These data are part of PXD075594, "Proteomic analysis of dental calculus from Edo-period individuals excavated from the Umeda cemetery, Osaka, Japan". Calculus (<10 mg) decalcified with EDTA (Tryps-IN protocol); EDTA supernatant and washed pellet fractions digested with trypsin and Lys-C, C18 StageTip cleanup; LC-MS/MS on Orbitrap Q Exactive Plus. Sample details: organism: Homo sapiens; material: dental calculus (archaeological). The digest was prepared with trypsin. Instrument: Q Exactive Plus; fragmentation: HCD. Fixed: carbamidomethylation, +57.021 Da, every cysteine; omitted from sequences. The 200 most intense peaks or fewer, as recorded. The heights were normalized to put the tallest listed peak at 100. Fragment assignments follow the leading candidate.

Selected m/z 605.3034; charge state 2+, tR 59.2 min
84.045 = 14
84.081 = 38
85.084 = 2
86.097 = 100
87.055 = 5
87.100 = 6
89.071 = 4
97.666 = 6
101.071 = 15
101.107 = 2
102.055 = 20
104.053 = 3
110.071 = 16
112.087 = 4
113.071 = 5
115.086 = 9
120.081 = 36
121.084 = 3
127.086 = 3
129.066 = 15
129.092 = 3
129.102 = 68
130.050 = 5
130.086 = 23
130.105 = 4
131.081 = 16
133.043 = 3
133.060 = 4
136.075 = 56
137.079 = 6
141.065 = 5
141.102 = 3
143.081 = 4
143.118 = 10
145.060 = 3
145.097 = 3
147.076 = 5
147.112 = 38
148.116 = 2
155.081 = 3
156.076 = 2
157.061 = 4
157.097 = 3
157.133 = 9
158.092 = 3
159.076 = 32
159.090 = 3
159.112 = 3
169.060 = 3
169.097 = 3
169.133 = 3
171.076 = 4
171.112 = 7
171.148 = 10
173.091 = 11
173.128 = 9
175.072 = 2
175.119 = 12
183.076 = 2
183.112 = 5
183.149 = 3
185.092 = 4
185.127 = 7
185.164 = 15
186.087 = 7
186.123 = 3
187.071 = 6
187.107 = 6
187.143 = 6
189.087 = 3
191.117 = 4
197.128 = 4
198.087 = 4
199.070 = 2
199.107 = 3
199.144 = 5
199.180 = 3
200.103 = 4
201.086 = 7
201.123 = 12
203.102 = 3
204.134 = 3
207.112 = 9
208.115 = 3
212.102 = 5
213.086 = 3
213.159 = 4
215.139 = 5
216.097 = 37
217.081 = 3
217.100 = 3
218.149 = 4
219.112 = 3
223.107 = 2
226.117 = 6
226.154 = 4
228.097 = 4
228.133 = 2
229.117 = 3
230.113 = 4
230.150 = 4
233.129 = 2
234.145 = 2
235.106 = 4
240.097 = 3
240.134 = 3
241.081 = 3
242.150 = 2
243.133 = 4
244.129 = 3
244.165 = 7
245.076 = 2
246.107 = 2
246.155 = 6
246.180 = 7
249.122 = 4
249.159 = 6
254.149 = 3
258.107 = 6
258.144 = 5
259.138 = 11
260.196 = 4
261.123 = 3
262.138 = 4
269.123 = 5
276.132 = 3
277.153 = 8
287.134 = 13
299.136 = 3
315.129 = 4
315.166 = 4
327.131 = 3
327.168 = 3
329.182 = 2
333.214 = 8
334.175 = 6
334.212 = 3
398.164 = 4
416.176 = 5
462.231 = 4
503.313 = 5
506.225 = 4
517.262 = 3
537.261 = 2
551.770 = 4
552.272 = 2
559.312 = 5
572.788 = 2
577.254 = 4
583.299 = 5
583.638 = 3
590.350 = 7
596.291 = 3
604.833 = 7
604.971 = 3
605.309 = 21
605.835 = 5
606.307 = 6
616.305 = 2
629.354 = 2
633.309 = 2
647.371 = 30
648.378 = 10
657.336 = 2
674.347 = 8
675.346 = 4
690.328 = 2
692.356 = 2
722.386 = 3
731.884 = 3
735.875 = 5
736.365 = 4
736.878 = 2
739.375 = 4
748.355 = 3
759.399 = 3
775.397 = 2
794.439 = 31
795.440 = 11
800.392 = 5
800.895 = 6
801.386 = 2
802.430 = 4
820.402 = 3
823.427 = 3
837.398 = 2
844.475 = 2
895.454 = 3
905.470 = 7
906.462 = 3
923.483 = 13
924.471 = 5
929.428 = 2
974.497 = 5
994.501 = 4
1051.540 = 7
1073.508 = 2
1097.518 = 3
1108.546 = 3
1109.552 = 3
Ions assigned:
147.11  y_1 +K
246.18  y_2 +V
333.21  y_3 +S
503.31  y_5 +GL
590.35  y_6 +S
647.37  y_7 +G
794.44  y_8 +F
923.48  y_9 +E
1051.54  y_11 +GA
159.08  b_2 +TG
216.10  b_3 +G
287.13  b_4 +A
416.18  b_5 +E
129.10  y_1-H2O
130.09  y_1-NH3
629.35  y_7-H2O
905.47  y_9-H2O
906.46  y_9-NH3
141.07  b_2-H2O
198.09  b_3-H2O
269.12  b_4-H2O
398.16  b_5-H2O
131.08  a_2
259.14  a_4
605.31  p(2+)
101.07  int. GA-CO
129.07  int. GA
143.12  int. GL-CO
145.06  int. GS
159.11  int. SV-CO
169.10  int. SV-H2O
171.11  int. GL
173.09  int. AE-CO
173.13  int. LS-CO
183.08  int. AE-H2O
183.11  int. LS-H2O
186.09  int. GGA
187.11  int. SV
201.09  int. AE
201.12  int. LS
240.10  int. GAE-H2O
240.13  int. SGL-H2O
258.11  int. GAE
258.14  int. SGL
315.13  int. GGAE
315.17  int. GSGL
84.05  imm. E-H2O
84.08  imm. K-NH3
86.10  imm. L/I
101.11  imm. K
102.06  imm. E
120.08  imm. F
85.08  imm. K-NH3+i
87.10  imm. L/I+i
121.08  imm. F+i
130.11  y_1-H2O+i
148.12  y_1+i
217.10  b_3+i
648.38  y_7+i
795.44  y_8+i
Possible identities:
1) TGGAEFGSGLSVK [90%]
Calculated mass: 1208.6037 Da; Intensity explained: 56%; Specificity: one end was not made by the enzyme